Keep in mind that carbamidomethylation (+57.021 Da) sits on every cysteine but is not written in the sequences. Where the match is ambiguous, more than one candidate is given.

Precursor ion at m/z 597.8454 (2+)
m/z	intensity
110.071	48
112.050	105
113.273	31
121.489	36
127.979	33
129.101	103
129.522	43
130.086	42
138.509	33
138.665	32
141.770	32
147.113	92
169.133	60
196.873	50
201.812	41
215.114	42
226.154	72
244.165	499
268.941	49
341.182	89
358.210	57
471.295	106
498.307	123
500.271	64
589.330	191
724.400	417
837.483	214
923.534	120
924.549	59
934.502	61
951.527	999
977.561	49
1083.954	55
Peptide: RVELPELNPK
Assignment confidence: 99%
Mods: none; Formula: C53H91N15O16; Monoisotopic mass: 1193.6768 Da; Matched intensity: 79%; Source protein: Anion-transporting ATPase (FEAC_18510, A0A0D8FVU0); Protein's organism: Ferrimicrobium acidiphilum; Order not shown by the fragments: R1-L4, P5-E6
Labelled peaks:
110.071	48	unknown
112.050	105	unknown
113.273	31	unknown
121.489	36	unknown
127.979	33	unknown
129.101	103	y1-H2O
129.522	43	unknown
130.086	42	y1-NH3
138.509	33	unknown
138.665	32	unknown
141.770	32	unknown
147.113	92	y1
169.133	60	unknown
196.873	50	unknown
201.812	41	unknown
215.114	42	unknown
226.154	72	y2-H2O
244.165	499	y2
268.941	49	unknown
341.182	89	y3-NH3
358.210	57	y3
471.295	106	y4
498.307	123	b4
500.271	64	unknown
589.330	191	prec-NH3++
724.400	417	b6
837.483	214	b7
923.534	120	a8
924.549	59	unknown
934.502	61	b8-NH3
951.527	999	b8
977.561	49	unknown
1083.954	55	unknown

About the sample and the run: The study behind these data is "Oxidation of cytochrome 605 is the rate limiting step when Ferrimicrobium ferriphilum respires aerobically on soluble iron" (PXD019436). The sample was obtained from Ferrimicrobium acidiphilum DSM 19497. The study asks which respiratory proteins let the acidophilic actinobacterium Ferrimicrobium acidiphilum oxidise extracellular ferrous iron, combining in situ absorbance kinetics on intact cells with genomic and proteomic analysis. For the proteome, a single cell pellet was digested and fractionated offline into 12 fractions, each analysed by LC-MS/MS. Recorded for this sample: strain: DSM 19497; material: cells. The digest was prepared with trypsin. Run on Orbitrap Fusion, fragmented with HCD.